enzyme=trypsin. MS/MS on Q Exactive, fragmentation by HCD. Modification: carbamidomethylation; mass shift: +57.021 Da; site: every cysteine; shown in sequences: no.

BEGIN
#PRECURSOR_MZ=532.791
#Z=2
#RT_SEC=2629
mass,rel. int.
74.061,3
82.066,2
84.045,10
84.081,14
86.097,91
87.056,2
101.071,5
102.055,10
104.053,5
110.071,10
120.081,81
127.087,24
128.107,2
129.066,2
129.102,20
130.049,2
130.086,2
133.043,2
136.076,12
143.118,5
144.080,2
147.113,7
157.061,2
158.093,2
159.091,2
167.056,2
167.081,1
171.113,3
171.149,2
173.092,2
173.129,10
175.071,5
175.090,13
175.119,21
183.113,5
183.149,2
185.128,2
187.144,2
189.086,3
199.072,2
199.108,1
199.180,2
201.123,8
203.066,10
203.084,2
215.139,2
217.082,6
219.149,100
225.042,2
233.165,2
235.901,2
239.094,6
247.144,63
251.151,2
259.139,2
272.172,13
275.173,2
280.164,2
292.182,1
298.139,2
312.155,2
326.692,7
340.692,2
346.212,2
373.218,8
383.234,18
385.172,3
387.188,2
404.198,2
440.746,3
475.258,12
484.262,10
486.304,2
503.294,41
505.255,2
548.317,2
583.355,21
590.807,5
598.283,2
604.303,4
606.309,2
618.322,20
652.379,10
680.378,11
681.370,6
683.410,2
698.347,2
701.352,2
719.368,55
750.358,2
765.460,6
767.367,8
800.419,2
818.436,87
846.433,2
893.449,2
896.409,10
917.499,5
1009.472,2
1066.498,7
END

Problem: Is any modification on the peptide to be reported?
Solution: None.

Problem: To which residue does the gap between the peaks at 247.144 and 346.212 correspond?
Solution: The residue matching the gap of 99.068 is valine (V), residue mass 99.068.

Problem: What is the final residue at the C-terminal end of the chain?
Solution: That is arginine (R).

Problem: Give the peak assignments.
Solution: 219.15 = a2; 86.10 = L/I immonium; 818.44 = y8; 120.08 = F immonium; 247.14 = b2; 719.37 = y7; 503.29 = y5; 175.12 = y1; 618.32 = y6; 173.13 = internal VT-CO; 201.12 = internal VT; 217.08 = internal TD; 917.50 = y9; 143.12 = internal GI-CO; 183.11 = internal VT-H2O; 74.06 = T immonium; 189.09 = internal TD-CO; 171.11 = internal GI; 215.14 = internal IT; 346.21 = b3; 800.42 = y8-H2O; 199.07 = internal TD-H2O; 701.35 = y7-H2O; 259.14 = y2-NH3; 187.14 = internal IT-CO; 158.09 = y1-NH3

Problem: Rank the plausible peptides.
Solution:
- FVVTDGGITR (99%)

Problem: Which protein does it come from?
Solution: Voltage-dependent calcium channel subunit alpha-2/delta-1 (CACNA2D1, P54289, Homo sapiens), residues 733 to 742; it is shared, with other genes numbering 1.

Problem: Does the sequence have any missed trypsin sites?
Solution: No, none.

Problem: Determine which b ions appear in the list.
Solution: b2 and b3.

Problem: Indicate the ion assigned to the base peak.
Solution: At m/z 219.149: a2, corresponding to the first 2 residues (FV), charge 1+, minus CO.